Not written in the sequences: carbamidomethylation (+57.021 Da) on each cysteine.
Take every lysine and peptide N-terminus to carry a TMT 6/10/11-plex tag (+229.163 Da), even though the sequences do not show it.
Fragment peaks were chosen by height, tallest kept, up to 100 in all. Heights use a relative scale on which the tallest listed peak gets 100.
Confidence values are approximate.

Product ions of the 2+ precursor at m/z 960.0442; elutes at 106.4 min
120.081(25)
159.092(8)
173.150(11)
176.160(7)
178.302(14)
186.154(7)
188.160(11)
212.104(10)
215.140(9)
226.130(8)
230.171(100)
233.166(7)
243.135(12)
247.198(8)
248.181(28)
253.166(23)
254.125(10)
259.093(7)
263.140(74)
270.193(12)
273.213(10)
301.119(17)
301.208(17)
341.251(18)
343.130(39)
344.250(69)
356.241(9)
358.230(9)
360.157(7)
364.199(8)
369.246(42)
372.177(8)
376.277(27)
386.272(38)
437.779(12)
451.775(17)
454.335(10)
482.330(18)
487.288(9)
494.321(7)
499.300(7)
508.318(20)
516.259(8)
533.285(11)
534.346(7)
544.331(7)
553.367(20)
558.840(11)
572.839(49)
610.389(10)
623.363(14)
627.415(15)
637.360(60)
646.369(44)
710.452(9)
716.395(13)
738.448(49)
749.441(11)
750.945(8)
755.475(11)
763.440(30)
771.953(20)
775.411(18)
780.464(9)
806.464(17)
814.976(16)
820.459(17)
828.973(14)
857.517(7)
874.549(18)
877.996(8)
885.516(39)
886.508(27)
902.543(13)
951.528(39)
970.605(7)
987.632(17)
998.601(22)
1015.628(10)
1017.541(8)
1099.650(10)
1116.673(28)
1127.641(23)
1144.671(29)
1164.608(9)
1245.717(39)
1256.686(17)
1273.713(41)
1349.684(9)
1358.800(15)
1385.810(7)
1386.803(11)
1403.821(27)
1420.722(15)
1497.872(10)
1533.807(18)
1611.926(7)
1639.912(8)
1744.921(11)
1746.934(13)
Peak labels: 263.14 -> y2 +PF, 533.29 -> y4 +RN, 646.37 -> y5 +L, 775.41 -> y6 +E, 1017.54 -> y8 +LE, 1164.61 -> y9 +F, 1349.68 -> y11 +GQ, 1420.72 -> y12 +A, 1533.81 -> y13 +L, 386.27 -> b1 +R, 627.42 -> b4 +LAG, 755.48 -> b5 +Q, 902.54 -> b6 +F, 1015.63 -> b7 +L, 508.32 -> b7^2, 1144.67 -> b8 +E, 572.84 -> b8^2, 1273.71 -> b9 +E, 637.36 -> b9^2, 1386.80 -> b10 +L, 771.95 -> b11^2 +R, 828.97 -> b12^2 +N, 360.16 -> y3-17, 516.26 -> y4-17, 482.33 -> b2-17, 553.37 -> b3-17, 610.39 -> b4-17, 738.45 -> b5-17, 885.52 -> b6-17, 998.60 -> b7-17, 1127.64 -> b8-17, 1256.69 -> b9-17, 763.44 -> b11-17^2, 1639.91 -> b12-17, 820.46 -> b12-17^2, 874.55 -> a6, 987.63 -> a7, 1116.67 -> a8, 1245.72 -> a9, 1358.80 -> a10, 951.53 -> p-17^2, 212.10 -> internal NP, 215.14 -> internal LE-28, 243.14 -> internal LE, 259.09 -> internal EE, 270.19 -> internal LR, 372.18 -> internal LEE, 120.08 -> imm(F), 230.17 -> whole tag
Assignment: RLAGQFLEELRNPF
Assignment confidence: firm
Mods: only the fixed ones | Calculated monoisotopic mass: 1918.0628 Da | Bond coverage: 12 of 13 | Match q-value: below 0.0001 | Protein match: Myelin-oligodendrocyte glycoprotein (Mog, Q61885) | Protein positions: 233-246 | Organism: Mus musculus | Observed mass: 1918.074 Da | Order not shown by the fragments: P13-F14

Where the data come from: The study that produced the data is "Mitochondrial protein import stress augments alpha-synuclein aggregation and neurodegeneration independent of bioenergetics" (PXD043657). The sample was obtained from Mus musculus. The sample: material: spinal cord, Triton X-100 insoluble fraction; extract: 0.5% Triton X-100 insoluble fraction. Digestion of the proteins employed trypsin. Analysis was carried out on Orbitrap Fusion Lumos.